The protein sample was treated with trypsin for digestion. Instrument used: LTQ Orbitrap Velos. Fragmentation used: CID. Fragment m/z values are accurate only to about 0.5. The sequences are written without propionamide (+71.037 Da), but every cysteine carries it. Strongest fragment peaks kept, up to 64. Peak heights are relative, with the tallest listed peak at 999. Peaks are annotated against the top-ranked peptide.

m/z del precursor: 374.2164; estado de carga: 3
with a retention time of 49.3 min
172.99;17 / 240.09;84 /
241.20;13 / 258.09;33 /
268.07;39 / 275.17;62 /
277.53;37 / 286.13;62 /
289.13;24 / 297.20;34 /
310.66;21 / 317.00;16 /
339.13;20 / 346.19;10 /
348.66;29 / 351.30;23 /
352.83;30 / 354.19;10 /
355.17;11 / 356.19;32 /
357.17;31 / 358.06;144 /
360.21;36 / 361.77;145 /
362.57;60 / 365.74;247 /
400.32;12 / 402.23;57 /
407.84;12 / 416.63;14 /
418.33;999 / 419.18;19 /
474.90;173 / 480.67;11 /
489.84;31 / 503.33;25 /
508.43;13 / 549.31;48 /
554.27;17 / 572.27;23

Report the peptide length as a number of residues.
10 residues.

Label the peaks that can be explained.
y5(2+) (297.20); y6(2+) +E (361.77); y7(2+) +L (418.33); y8(2+) +I (474.90); y9(2+) +G (503.33); b3 +DGI (286.13); a3 (258.09)

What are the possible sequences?
DGILEVHLPK
Posterior probability: 99%

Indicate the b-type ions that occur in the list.
b3.

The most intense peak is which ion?
m/z 418.33 is assigned as y7(2+), that is, the last 7 residues (LEVHLPK), charge 2+.